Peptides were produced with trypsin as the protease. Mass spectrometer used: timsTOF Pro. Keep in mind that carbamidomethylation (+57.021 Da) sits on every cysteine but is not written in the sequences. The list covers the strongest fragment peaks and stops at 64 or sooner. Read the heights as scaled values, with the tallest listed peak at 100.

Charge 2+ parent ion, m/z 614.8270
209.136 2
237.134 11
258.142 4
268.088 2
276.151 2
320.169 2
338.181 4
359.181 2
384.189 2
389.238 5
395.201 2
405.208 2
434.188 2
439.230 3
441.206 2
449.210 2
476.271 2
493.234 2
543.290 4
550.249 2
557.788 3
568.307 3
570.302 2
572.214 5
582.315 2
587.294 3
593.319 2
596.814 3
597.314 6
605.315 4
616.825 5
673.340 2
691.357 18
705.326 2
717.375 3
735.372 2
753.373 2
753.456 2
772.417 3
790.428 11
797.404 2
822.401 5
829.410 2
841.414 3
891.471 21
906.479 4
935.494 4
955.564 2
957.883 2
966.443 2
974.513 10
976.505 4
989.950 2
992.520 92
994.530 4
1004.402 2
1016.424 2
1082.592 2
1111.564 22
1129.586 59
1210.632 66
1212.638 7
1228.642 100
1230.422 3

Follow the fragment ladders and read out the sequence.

With a charge of 2+, the precursor at m/z 614.8270 amounts to 1227.639 Da as a neutral molecule.

y series from the C-terminal end, starting value H2O + H+ (19.018):
y2 276.151: +257.133 = a gap consistent with A + W, or E + K, or R + T
y3 389.238: +113.087 = L/I
y4 476.271: +87.033 = S
y6 691.357: +215.086 = a gap consistent with N + T, or Q + S
y7 790.428: +99.071 = V
y8 891.471: +101.043 = T
y9 992.520: +101.049 = T
y10 1129.586: +137.066 = H
Delta (MH+ - last y): 99.06 = V

With a proton (1.007) as the starting point, the b ladder from the N-terminus reads:
b2 237.134: +236.127 = a gap consistent with H + V
b3 338.181: +101.047 = T
b4 439.230: +101.049 = T

Putting the steps together: VHTTV<gap 215.086>SL<gap 257.133>. This is not a full sequence. Leu and Ile weigh the same, so both are written L.

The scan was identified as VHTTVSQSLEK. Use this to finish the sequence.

215.086: SQ, 215.091 by calculation
257.133: EK, 257.138 by calculation
Calculated mass 1227.646 Da; observed 1227.639 Da.

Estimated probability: 99%
Fragment matches: {"209.14": "a2", "237.13": "b2", "258.14": "y2-H2O", "276.15": "y2", "320.17": "b3-H2O", "338.18": "b3", "389.24": "y3", "439.23": "b4", "476.27": "y4", "587.29": "y5-NH3", "673.34": "y6-H2O", "691.36": "y6", "735.37": "b7-H2O", "772.42": "y7-H2O", "790.43": "y7", "822.40": "b8-H2O", "891.47": "y8", "935.49": "b9-H2O", "974.51": "y9-H2O", "992.52": "y9", "1111.56": "y10-H2O", "1129.59": "y10", "1228.64": "precursor"}